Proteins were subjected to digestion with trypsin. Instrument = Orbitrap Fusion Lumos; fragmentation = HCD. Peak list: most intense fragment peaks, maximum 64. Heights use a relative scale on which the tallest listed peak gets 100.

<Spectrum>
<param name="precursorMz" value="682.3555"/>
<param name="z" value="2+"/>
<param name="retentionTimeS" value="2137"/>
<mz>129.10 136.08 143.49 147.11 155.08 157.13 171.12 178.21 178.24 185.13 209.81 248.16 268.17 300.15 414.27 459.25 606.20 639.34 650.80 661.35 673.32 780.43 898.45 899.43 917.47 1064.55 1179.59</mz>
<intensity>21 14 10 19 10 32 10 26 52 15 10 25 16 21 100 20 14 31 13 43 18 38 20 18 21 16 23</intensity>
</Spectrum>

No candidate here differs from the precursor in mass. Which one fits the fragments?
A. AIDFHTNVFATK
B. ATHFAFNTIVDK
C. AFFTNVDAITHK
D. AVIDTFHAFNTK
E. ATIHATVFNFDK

A, sequence AIDFHTNVFATK. The b and y ion matches total 10 for A, 1 for B, 1 for C, 2 for D and 1 for E.

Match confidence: confident, 99%
Explained peaks:
129.10 y1-H2O+
147.11 y1+
157.13 a2+
185.13 b2+
248.16 y2+
300.15 b3+
459.25 y8++
780.43 y7+
898.45 b8+
917.47 y8+
1064.55 y9+
1179.59 y10+